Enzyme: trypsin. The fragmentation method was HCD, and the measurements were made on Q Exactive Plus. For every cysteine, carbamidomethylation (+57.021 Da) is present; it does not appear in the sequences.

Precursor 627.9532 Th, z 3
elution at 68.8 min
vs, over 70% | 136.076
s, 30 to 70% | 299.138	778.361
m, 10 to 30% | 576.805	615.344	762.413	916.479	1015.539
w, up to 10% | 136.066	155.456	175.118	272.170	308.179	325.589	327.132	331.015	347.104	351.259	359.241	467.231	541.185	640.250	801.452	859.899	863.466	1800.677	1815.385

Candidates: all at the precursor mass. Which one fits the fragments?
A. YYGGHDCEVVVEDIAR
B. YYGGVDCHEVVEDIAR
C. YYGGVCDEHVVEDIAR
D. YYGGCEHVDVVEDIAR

It's D: YYGGCEHVDVVEDIAR. Ion types: b and y; matched: 6 for A, 6 for B, 6 for C and 9 for D.

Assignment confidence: confident
Interpreted peaks: 136.076 [imm(Y)], 175.118 [y1], 299.138 [a2], 327.132 [b2], 347.104 [GCE internal], 359.241 [y3], 576.805 [y10²⁺], 778.361 [y14²⁺], 801.452 [y7], 859.899 [y15²⁺], 916.479 [y8], 1015.539 [y9]